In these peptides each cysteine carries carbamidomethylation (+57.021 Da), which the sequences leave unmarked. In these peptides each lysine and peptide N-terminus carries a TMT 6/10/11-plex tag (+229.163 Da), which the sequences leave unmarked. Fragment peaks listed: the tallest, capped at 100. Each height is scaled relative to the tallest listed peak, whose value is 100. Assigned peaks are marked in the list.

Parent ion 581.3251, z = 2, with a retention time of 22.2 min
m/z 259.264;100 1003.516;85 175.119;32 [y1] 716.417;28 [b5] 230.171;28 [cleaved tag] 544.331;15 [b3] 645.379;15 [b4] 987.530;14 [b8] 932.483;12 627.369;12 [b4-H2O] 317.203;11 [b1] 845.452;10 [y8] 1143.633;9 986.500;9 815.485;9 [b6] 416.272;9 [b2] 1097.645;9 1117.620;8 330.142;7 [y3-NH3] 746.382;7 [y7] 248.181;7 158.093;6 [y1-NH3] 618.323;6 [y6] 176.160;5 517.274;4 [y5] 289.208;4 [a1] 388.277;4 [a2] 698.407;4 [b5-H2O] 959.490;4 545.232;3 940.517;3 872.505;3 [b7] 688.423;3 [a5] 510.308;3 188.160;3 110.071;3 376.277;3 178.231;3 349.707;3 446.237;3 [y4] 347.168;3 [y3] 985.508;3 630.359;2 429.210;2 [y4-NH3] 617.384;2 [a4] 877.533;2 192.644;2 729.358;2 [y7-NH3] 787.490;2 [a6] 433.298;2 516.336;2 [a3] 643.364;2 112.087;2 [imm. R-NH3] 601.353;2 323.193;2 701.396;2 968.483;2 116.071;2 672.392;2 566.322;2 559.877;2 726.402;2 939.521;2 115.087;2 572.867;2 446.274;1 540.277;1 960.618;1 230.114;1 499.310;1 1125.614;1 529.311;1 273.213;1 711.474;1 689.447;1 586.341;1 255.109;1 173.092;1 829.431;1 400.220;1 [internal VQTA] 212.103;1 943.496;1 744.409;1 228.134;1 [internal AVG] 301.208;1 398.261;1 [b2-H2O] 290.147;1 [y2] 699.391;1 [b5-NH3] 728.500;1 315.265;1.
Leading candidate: SVQTAVGDR
Confidence: confident, 99%
PTMs: only the fixed ones
Formula: C45[13C]4H85N14[15N]O17
Monoisotopic mass: 1160.6352 Da
Mass error: +0.3 ppm
Intensity explained: 43%
Species: Bacillus subtilis
Measured neutral mass: 1160.636 Da

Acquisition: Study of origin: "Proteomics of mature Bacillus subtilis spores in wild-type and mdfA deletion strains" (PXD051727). The sample originates from Bacillus subtilis PY79. Experimental condition: strain: PY79; material: mature spores; extract: high pH reversed-phase peptide fraction; fraction: 4. The peptides come from proteins digested with trypsin. MS/MS acquired on Orbitrap Fusion.